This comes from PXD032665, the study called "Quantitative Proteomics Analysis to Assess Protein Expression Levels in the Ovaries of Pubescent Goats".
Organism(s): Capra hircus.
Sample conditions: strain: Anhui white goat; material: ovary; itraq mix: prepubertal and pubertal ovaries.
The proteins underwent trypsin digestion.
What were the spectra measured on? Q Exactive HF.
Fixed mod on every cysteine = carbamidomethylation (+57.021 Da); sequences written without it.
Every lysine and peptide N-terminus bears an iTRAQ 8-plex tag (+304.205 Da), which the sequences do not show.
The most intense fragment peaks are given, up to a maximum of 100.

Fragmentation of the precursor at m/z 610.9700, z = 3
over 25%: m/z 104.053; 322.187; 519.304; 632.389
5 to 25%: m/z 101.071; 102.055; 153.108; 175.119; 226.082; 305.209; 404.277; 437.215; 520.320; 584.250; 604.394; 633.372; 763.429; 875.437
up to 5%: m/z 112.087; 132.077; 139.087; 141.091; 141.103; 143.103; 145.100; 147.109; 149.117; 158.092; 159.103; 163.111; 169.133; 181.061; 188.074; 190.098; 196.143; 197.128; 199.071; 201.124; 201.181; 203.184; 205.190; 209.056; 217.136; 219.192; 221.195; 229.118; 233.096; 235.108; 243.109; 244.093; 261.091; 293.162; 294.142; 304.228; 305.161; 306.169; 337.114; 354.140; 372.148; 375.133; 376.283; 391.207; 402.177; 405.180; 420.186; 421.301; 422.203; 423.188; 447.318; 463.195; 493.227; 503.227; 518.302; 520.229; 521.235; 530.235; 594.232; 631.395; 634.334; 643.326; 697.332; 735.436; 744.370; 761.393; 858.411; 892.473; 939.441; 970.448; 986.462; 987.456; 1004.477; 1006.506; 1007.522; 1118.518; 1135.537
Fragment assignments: 175.119 is y1 | 322.187 is y2 | 437.215 is y3 | 584.250 is y4 | 697.332 is y5 | 939.441 is y7 | 404.277 is b1 | 519.304 is b2 | 632.389 is b3 | 763.429 is b4 | 892.473 is b5 | 1006.506 is b6 | 158.092 is y1-NH3 | 305.161 is y2-NH3 | 420.186 is y3-NH3 | 761.393 is y6-CH4SO | 875.437 is y7-CH4SO | 1004.477 is y8-CH4SO | 376.283 is a1 | 604.394 is a3 | 735.436 is a4 | 201.124 is int DI-CO | 226.082 is int EN-H2O | 229.118 is int DI | 233.096 is int ME-CO | 243.109 is int NQ | 244.093 is int EN | 261.091 is int ME | 354.140 is int ENQ-H2O | 372.148 is int ENQ | 375.133 is int MEN | 503.227 is int NQIM[Oxidation] | 101.071 is Q immonium | 102.055 is E immonium | 104.053 is M immonium | 112.087 is R-NH3 immonium
First choice: VDIMENQIM[Oxidation]DFR (99%)
Modifications: oxidation on M9; Formula: C71[13C]7H127N20[15N]O25S2; Theoretical neutral mass: 1829.8959 Da; Measured neutral mass: 1829.888 Da; Residues whose order the peaks leave open: none